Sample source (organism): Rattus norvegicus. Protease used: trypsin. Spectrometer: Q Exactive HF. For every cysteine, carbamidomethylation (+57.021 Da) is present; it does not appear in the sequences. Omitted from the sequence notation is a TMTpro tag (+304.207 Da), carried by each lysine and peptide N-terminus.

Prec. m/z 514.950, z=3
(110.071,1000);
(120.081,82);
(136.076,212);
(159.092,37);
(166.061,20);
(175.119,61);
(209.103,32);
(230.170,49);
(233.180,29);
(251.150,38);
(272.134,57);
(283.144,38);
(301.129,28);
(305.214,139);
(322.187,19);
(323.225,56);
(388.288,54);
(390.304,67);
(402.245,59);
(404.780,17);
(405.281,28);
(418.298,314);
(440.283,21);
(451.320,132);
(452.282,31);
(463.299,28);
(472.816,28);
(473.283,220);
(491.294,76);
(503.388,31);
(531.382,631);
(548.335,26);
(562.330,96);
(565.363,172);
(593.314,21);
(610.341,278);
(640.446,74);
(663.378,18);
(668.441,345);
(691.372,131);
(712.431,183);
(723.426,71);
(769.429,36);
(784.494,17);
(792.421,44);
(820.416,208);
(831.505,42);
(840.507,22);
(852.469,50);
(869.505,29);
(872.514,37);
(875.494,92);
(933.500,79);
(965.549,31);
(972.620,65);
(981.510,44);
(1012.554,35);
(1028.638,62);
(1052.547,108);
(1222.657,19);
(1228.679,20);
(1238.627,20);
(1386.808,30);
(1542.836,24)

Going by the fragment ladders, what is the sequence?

The precursor has m/z 514.950 and charge 3+, which gives a neutral mass of 1541.828 Da.

Reading the y ions from the C-terminus, with water plus a proton (19.018) as the start:
y1 175.119: +156.101 = R
y3 402.245: +227.126 = a gap that may be A + R, or L/I + N, or Q + V (this step gives no order)
y4 473.283: +71.038 = A
y5 610.341: +137.058 = H
y6 723.426: +113.085 = L/I
y7 852.469: +129.043 = E
y8 981.510: +129.041 = E
y9 1052.547: +71.037 = A
The whole peptide (MH+) lies 490.29 above the last y ion, matching W with the terminal +304.21

b series read N-terminus first; origin at a proton (1.007):
b1 491.294: +490.287 = W with the terminal +304.21
b2 562.330: +71.036 = A
b3 691.372: +129.042 = E
b4 820.416: +129.044 = E
b5 933.500: +113.084 = L/I

Combined: WAEELHA[gap 227.126]R. These steps give only the mass of each gap. Mass does not tell L from I, so L stands for either.

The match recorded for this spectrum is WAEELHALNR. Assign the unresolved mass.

227.126 Da is LN, whose residues add up to 227.127.
Total: 1541.828 Da calculated, 1541.828 Da from the precursor.

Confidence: 99%
Ions assigned: H immonium (110.07); y5 (610.34); y4 (473.28); b4 (820.42); tag ion (305.21); b3 (691.37); y9 (1052.55); b2 (562.33); b5 (933.50); b1 (491.29); y6 (723.43); y1 (175.12); y3 (402.25); y2-NH3 (272.13); y7 (852.47); a4 (792.42); y8 (981.51); int. LH (251.15); W immonium (159.09); int. HA (209.10); a1 (463.30); precursor (1542.84); y5-NH3 (593.31); int. LHA (322.19); a3 (663.38)
Apparently also in the isolation window: IIHYFNK (3+, m/z 514.98): y1 (451.32); b2 (531.38); y2 (565.36); b3 (668.44); y3 (712.43); b4 (831.51); y4 (875.49); y5 (1012.55)